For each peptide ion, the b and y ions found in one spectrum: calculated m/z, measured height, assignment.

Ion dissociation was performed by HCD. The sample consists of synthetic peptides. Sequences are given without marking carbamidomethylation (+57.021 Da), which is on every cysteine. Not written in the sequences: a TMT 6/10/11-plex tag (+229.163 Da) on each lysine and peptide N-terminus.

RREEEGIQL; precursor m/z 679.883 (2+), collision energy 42
MZ 132.102 | height 36 | ion y1
MZ 260.160 | height 33 | ion y2
MZ 386.271 | height 20 | ion b1
MZ 400.732 | height 69 | ion b4 2+
MZ 465.254 | height 98 | ion b5 2+
MZ 493.764 | height 97 | ion b6 2+
MZ 550.307 | height 100 | ion b7 2+
MZ 559.309 | height 53 | ion y5
MZ 614.336 | height 44 | ion b8 2+

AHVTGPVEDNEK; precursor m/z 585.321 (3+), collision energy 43
MZ 219.637 | height 12 | ion b2 2+
MZ 269.171 | height 3 | ion b3 2+
MZ 301.207 | height 31 | ion b1
MZ 319.695 | height 8 | ion b4 2+
MZ 348.206 | height 36 | ion b5 2+
MZ 376.276 | height 32 | ion y1
MZ 396.732 | height 32 | ion b6 2+
MZ 438.266 | height 100 | ion b2
MZ 446.266 | height 2 | ion b7 2+
MZ 505.318 | height 15 | ion y2
MZ 537.335 | height 23 | ion b3
MZ 619.361 | height 19 | ion y3
MZ 638.382 | height 12 | ion b4
MZ 695.404 | height 19 | ion b5
MZ 734.388 | height 13 | ion y4
MZ 863.431 | height 12 | ion y5
MZ 962.499 | height 3 | ion y6

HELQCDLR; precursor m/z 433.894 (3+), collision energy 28
MZ 175.119 | height 14 | ion y1
MZ 184.118 | height 7 | ion b1 2+
MZ 248.639 | height 38 | ion b2 2+
MZ 282.134 | height 6 | ion y4 2+
MZ 288.203 | height 100 | ion y2
MZ 305.182 | height 28 | ion b3 2+
MZ 346.163 | height 5 | ion y5 2+
MZ 367.229 | height 50 | ion b1
MZ 369.211 | height 26 | ion b4 2+
MZ 402.705 | height 2 | ion y6 2+
MZ 403.230 | height 17 | ion y3
MZ 449.226 | height 2 | ion b5 2+
MZ 496.272 | height 90 | ion b2
MZ 506.740 | height 17 | ion b6 2+
MZ 563.261 | height 64 | ion y4
MZ 609.356 | height 41 | ion b3
MZ 691.319 | height 48 | ion y5
MZ 737.414 | height 9 | ion b4
MZ 804.403 | height 6 | ion y6

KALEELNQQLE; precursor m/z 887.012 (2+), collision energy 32
MZ 148.060 | height 8 | ion y1
MZ 261.145 | height 9 | ion y2
MZ 389.203 | height 4 | ion y3
MZ 515.321 | height 42 | ion b5 2+
MZ 517.262 | height 2 | ion y4
MZ 571.863 | height 29 | ion b6 2+
MZ 587.428 | height 13 | ion b1
MZ 628.884 | height 58 | ion b7 2+
MZ 658.465 | height 7 | ion b2
MZ 692.914 | height 100 | ion b8 2+
MZ 756.943 | height 94 | ion b9 2+
MZ 771.549 | height 8 | ion b3
MZ 813.485 | height 18 | ion b10 2+
MZ 900.592 | height 10 | ion b4
MZ 1029.635 | height 17 | ion b5
MZ 1142.719 | height 11 | ion b6
MZ 1256.761 | height 12 | ion b7
MZ 1384.820 | height 6 | ion b8

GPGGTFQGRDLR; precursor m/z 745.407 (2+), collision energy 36
MZ 175.119 | height 19 | ion y1
MZ 287.192 | height 14 | ion b1
MZ 288.203 | height 100 | ion y2
MZ 403.230 | height 9 | ion y3
MZ 441.266 | height 2 | ion b3
MZ 544.296 | height 4 | ion b9 2+
MZ 559.331 | height 1 | ion y4
MZ 599.335 | height 7 | ion b5
MZ 601.809 | height 15 | ion b10 2+
MZ 602.315 | height 11 | ion y11 2+
MZ 616.353 | height 2 | ion y5
MZ 658.351 | height 9 | ion b11 2+
MZ 744.411 | height 1 | ion y6
MZ 746.403 | height 5 | ion b6
MZ 874.462 | height 8 | ion b7
MZ 891.480 | height 2 | ion y7
MZ 931.484 | height 3 | ion b8
MZ 1087.585 | height 5 | ion b9
MZ 1106.570 | height 1 | ion y10
MZ 1202.612 | height 57 | ion b10
MZ 1203.623 | height 28 | ion y11
MZ 1315.696 | height 12 | ion b11

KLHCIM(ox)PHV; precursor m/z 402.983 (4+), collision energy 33
MZ 118.086 | height 8 | ion y1
MZ 255.145 | height 27 | ion y2
MZ 279.862 | height 8 | ion b3 3+
MZ 294.218 | height 20 | ion b1 2+
MZ 333.205 | height 24 | ion b4 3+
MZ 350.760 | height 63 | ion b2 2+
MZ 352.198 | height 27 | ion y3
MZ 370.900 | height 7 | ion b5 3+
MZ 386.678 | height 2 | ion y6 2+
MZ 419.289 | height 100 | ion b3 2+
MZ 419.912 | height 9 | ion b6 3+
MZ 499.233 | height 3 | ion y4
MZ 499.305 | height 39 | ion b4 2+
MZ 555.847 | height 16 | ion b5 2+
MZ 587.428 | height 3 | ion b1
MZ 612.317 | height 4 | ion y5
MZ 629.364 | height 10 | ion b6 2+
MZ 700.512 | height 3 | ion b2
MZ 772.348 | height 2 | ion y6

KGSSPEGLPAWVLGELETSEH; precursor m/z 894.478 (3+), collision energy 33
MZ 156.077 | height 48 | ion y1
MZ 285.119 | height 9 | ion y2
MZ 366.244 | height 2 | ion b3 2+
MZ 372.151 | height 14 | ion y3
MZ 409.760 | height 10 | ion b4 2+
MZ 473.199 | height 19 | ion y4
MZ 522.808 | height 21 | ion b6 2+
MZ 551.319 | height 76 | ion b7 2+
MZ 587.428 | height 5 | ion b1
MZ 602.242 | height 9 | ion y5
MZ 607.861 | height 100 | ion b8 2+
MZ 656.387 | height 12 | ion b9 2+
MZ 691.906 | height 64 | ion b10 2+
MZ 715.326 | height 10 | ion y6
MZ 731.482 | height 2 | ion b3
MZ 734.359 | height 2 | ion y13 2+
MZ 784.945 | height 28 | ion b11 2+
MZ 818.514 | height 7 | ion b4
MZ 834.480 | height 23 | ion b12 2+
MZ 844.368 | height 4 | ion y7
MZ 891.022 | height 7 | ion b13 2+
MZ 901.390 | height 23 | ion y8
MZ 919.532 | height 3 | ion b14 2+
MZ 984.054 | height 6 | ion b15 2+
MZ 1014.474 | height 21 | ion y9
MZ 1040.596 | height 2 | ion b16 2+
MZ 1044.609 | height 4 | ion b6
MZ 1101.630 | height 11 | ion b7
MZ 1105.117 | height 2 | ion b17 2+
MZ 1113.542 | height 9 | ion y10
MZ 1214.714 | height 28 | ion b8
MZ 1263.678 | height 2 | ion b20 2+
MZ 1299.622 | height 5 | ion y11
MZ 1370.659 | height 2 | ion y12
MZ 1382.804 | height 3 | ion b10
MZ 1467.711 | height 6 | ion y13

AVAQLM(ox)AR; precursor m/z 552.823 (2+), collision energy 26
MZ 175.119 | height 100 | ion y1
MZ 246.156 | height 18 | ion y2
MZ 301.207 | height 86 | ion b1
MZ 400.276 | height 62 | ion b2
MZ 471.313 | height 36 | ion b3
MZ 506.276 | height 30 | ion y4
MZ 599.371 | height 64 | ion b4
MZ 634.334 | height 27 | ion y5
MZ 705.371 | height 60 | ion y6
MZ 712.456 | height 85 | ion b5
MZ 804.440 | height 74 | ion y7
MZ 859.491 | height 61 | ion b6
MZ 930.528 | height 47 | ion b7

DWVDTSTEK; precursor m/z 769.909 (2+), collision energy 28
MZ 345.197 | height 81 | ion b1
MZ 376.276 | height 49 | ion y1
MZ 505.318 | height 14 | ion y2
MZ 531.276 | height 40 | ion b2
MZ 606.366 | height 14 | ion y3
MZ 630.345 | height 37 | ion b3
MZ 693.398 | height 20 | ion y4
MZ 745.372 | height 100 | ion b4
MZ 794.446 | height 90 | ion y5
MZ 846.419 | height 11 | ion b5
MZ 909.473 | height 34 | ion y6
MZ 933.452 | height 7 | ion b6
MZ 1008.541 | height 17 | ion y7
MZ 1034.499 | height 4 | ion b7
MZ 1163.542 | height 9 | ion b8
MZ 1194.620 | height 19 | ion y8

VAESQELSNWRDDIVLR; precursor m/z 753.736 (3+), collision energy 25
MZ 175.119 | height 33 | ion y1
MZ 500.355 | height 50 | ion y4
MZ 615.382 | height 17 | ion y5
MZ 693.878 | height 50 | ion y11 2+
MZ 822.913 | height 33 | ion b12 2+
MZ 865.945 | height 17 | ion y14 2+
MZ 873.452 | height 33 | ion b6
MZ 880.426 | height 100 | ion b13 2+
MZ 965.984 | height 33 | ion y16 2+
MZ 986.502 | height 33 | ion b15 2+
MZ 1043.044 | height 50 | ion b16 2+

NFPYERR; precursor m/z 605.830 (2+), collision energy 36
MZ 175.119 | height 100 | ion y1
MZ 331.220 | height 10 | ion y2
MZ 344.213 | height 21 | ion b1
MZ 491.282 | height 28 | ion b2
MZ 518.774 | height 10 | ion b6 2+
MZ 720.379 | height 8 | ion y5
MZ 751.398 | height 9 | ion b4
MZ 867.447 | height 6 | ion y6
MZ 880.440 | height 26 | ion b5
MZ 1036.541 | height 33 | ion b6

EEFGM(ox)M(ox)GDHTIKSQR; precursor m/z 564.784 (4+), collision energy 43
MZ 175.119 | height 46 | ion y1
MZ 303.178 | height 4 | ion y2
MZ 359.213 | height 27 | ion b1
MZ 366.891 | height 11 | ion y7 3+
MZ 374.237 | height 15 | ion y4 2+
MZ 390.210 | height 12 | ion y3
MZ 424.240 | height 5 | ion y9 3+
MZ 430.779 | height 32 | ion y5 2+
MZ 473.252 | height 5 | ion y10 3+
MZ 481.303 | height 72 | ion y6 2+
MZ 488.255 | height 100 | ion b2
MZ 522.264 | height 2 | ion y11 3+
MZ 549.833 | height 76 | ion y7 2+
MZ 607.346 | height 33 | ion y8 2+
MZ 635.324 | height 33 | ion b3
MZ 635.857 | height 33 | ion y9 2+
MZ 692.345 | height 83 | ion b4
MZ 709.375 | height 6 | ion y10 2+
MZ 839.381 | height 6 | ion b5
MZ 961.599 | height 4 | ion y6

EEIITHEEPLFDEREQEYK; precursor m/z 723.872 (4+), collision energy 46
MZ 359.213 | height 21 | ion b1
MZ 376.276 | height 18 | ion y1
MZ 476.769 | height 7 | ion b6 2+
MZ 488.255 | height 100 | ion b2
MZ 539.339 | height 16 | ion y2
MZ 541.296 | height 12 | ion y6 2+
MZ 601.339 | height 80 | ion b3
MZ 605.817 | height 26 | ion y7 2+
MZ 654.338 | height 2 | ion b9 2+
MZ 663.330 | height 2 | ion y8 2+
MZ 668.382 | height 6 | ion y3
MZ 714.424 | height 42 | ion b4
MZ 736.865 | height 2 | ion y9 2+
MZ 793.407 | height 2 | ion y10 2+
MZ 796.440 | height 5 | ion y4
MZ 815.471 | height 30 | ion b5
MZ 841.933 | height 8 | ion y11 2+
MZ 906.449 | height 2 | ion b13 2+
MZ 925.483 | height 5 | ion y5
MZ 952.530 | height 1 | ion b6
MZ 1210.615 | height 1 | ion b8

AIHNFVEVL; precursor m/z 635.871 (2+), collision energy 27
MZ 132.102 | height 1 | ion y1
MZ 231.170 | height 3 | ion y2
MZ 333.200 | height 9 | ion b4 2+
MZ 360.213 | height 1 | ion y3
MZ 406.734 | height 30 | ion b5 2+
MZ 414.291 | height 1 | ion b2
MZ 456.269 | height 23 | ion b6 2+
MZ 520.790 | height 100 | ion b7 2+
MZ 551.350 | height 3 | ion b3
MZ 570.324 | height 32 | ion b8 2+
MZ 665.393 | height 2 | ion b4
MZ 812.462 | height 3 | ion b5
MZ 911.530 | height 3 | ion b6
MZ 1040.573 | height 2 | ion b7